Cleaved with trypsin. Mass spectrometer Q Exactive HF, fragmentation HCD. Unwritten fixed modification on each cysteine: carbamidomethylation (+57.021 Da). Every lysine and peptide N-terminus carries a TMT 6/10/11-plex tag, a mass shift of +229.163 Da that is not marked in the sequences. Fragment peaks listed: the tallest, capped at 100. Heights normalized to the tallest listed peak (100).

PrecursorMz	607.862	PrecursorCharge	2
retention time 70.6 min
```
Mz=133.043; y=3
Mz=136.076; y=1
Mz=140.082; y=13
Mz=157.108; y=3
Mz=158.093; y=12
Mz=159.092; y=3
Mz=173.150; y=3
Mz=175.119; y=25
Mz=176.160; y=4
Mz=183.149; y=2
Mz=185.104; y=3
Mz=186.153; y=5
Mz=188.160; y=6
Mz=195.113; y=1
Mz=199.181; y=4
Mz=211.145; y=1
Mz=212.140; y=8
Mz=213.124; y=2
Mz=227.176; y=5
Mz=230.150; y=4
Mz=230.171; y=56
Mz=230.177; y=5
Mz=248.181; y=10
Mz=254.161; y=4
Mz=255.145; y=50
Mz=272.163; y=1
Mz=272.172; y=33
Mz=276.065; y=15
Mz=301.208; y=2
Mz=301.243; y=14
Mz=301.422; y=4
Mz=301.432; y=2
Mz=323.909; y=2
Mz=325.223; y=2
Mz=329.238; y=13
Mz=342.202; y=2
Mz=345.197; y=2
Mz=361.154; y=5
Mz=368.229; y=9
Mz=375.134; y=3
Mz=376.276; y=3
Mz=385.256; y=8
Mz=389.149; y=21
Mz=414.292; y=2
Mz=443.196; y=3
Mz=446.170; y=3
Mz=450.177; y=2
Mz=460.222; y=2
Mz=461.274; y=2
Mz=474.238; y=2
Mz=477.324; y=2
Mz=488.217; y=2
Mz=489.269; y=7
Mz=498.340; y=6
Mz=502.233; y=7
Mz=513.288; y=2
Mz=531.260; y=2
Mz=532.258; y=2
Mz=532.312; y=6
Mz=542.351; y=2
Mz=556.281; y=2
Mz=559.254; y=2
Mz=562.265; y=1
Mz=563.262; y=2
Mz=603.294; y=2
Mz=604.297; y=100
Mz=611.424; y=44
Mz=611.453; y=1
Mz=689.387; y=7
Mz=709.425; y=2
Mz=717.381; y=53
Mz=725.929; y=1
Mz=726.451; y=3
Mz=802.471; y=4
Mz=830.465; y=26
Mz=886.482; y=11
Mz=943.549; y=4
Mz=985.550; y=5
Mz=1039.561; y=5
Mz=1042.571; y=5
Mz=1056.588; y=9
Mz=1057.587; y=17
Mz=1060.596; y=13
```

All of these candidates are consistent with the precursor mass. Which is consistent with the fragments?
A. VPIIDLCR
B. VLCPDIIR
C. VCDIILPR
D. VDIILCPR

Best fit: C
Count the b and y ions that match: 4 for A, 3 for B, 13 for C and 5 for D.

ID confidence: almost certain
Assigned peaks:
- 133.043: immonium C(cam)
- 157.108: y1-H2O+
- 158.093: y1-NH3+
- 175.119: y1+
- 183.149: internal LP-CO
- 199.181: internal II-CO
- 211.145: internal LP
- 227.176: internal II
- 230.171: whole tag
- 254.161: y2-H2O+
- 255.145: y2-NH3+
- 272.172: y2+
- 276.065: internal CD
- 301.243: a1+
- 329.238: b1+
- 342.202: internal DII
- 368.229: y3-NH3+
- 385.256: y3+
- 389.149: internal CDI
- 461.274: a2+
- 489.269: b2+
- 498.340: y4+
- 502.233: internal CDII
- 604.297: b3+
- 611.424: y5+
- 689.387: a4+
- 709.425: y6-NH3+
- 717.381: b4+
- 726.451: y6+
- 802.471: a5+
- 830.465: b5+
- 886.482: y7+
- 943.549: b6+